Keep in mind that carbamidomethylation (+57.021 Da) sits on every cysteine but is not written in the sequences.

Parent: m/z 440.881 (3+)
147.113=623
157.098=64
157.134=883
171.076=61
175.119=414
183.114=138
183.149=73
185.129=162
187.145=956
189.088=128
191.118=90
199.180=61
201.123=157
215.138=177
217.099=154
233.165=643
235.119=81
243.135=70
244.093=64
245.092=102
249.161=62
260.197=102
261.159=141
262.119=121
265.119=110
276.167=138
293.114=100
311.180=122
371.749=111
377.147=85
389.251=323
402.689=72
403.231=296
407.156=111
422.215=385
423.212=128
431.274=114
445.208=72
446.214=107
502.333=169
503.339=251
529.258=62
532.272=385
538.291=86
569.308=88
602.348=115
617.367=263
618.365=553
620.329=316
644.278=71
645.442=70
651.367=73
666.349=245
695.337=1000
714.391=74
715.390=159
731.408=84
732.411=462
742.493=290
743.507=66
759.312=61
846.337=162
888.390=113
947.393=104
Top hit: FILTSDDHMNK
Conf.: 90%
Alternative assignments: none
Matched intensity: 14% | Backbone bonds with an ion: 7 of 10 | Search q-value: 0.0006
Fragment ions:
147.11 → y1
233.17 → a2
261.16 → b2
529.26 → y4
644.28 → y5
759.31 → y6
846.34 → y7
947.39 → y8
Likely also present: FNDIITR/2 at m/z 439.74, with y1 175.12, b2 262.12, y2 276.17, b3 377.15, y3 389.25, y4 502.33, y5 617.37, y6 731.41

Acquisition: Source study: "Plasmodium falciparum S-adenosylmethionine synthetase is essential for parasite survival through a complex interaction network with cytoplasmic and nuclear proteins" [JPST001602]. Experimental condition: organism: Plasmodium falciparum; strain: NF54; extract: streptavidin pull-down of biotinylated proteins; method: nanoLC-MS/MS Orbitrap Exploris 480 DDA positive mode. The peptides come from proteins digested with trypsin. Fragmentation method: HCD.